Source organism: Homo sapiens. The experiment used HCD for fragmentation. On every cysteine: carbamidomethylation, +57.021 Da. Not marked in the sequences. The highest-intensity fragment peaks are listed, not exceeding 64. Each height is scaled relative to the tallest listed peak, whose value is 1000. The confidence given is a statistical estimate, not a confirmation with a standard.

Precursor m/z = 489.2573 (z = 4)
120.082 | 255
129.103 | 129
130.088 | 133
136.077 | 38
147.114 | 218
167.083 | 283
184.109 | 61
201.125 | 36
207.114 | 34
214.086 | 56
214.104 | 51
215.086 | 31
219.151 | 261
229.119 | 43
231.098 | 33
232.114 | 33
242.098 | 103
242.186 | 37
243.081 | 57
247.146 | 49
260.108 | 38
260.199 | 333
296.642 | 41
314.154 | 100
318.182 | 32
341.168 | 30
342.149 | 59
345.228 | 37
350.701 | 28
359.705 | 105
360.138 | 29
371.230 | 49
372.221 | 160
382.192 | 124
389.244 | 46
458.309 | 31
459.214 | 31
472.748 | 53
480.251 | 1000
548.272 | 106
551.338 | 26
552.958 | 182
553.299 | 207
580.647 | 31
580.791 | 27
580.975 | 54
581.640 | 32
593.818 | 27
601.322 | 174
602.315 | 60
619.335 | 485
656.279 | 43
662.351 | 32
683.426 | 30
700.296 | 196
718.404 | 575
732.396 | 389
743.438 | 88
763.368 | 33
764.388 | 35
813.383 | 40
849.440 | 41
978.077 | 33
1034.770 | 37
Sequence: KMIREYRQMVETELK (prob. 90%)
Elemental formula: C84H144N24O25S2 | Monoisotopic mass: 1953.0176 Da | From protein: 14-3-3 protein epsilon (YWHAE, P62258) | Location: 80-94 | Neutral mass: 1953.000 Da
Interpreted peaks: 147.114 y1 +K | 260.199 y2 +L | 389.244 y3 +E | 619.335 y5 +ET | 718.404 y6 +V | 359.705 y6++ | 849.440 y7 +M | 553.299 b8++ | 129.103 y1-H2O | 130.088 y1-NH3 | 242.186 y2-H2O | 371.230 y3-H2O | 601.322 y5-H2O | 350.701 y6-H2O++ | 480.251 y8-H2O++ | 201.125 int. VE-CO | 229.119 int. VE | 231.098 int. ET | 232.114 int. QM-CO | 260.108 int. QM | 459.214 int. VETE | 136.077 imm Y